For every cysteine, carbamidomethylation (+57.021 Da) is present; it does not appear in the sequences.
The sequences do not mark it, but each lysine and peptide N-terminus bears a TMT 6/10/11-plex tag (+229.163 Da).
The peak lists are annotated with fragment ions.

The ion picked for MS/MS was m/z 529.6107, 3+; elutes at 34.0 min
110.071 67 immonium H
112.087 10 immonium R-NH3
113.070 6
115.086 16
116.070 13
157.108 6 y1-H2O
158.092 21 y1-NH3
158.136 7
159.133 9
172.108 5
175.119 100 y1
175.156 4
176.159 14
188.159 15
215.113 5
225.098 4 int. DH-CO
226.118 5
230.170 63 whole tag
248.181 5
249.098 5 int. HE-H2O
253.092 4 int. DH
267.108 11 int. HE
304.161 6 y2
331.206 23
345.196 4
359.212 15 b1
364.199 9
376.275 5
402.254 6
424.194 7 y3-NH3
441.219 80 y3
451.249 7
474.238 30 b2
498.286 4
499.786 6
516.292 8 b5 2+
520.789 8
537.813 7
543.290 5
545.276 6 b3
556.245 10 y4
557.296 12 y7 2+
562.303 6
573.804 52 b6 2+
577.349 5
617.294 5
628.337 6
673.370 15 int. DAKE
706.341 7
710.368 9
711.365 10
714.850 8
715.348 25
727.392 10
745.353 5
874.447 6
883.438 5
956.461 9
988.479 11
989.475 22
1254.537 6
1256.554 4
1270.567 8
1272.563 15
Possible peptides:
1) EDAKEDHER, probability 99%
Formula: C60[13C]8H109N17[15N]2O24 | Monoisotopic mass: 1585.8102 Da | Bonds covered: 7 of 8 | Taxon: Homo sapiens | Observed mass: 1585.810 Da | Order taken from the database: K4-E5

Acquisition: Taxonomy: Homo sapiens. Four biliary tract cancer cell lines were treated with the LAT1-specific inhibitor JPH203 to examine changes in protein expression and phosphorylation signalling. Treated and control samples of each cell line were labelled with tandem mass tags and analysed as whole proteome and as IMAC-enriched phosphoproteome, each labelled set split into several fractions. Sample conditions: strain: KKU-100; material: biliary tract cancer cells; extract: whole proteome. For digestion, trypsin was used. Recorded on Q Exactive.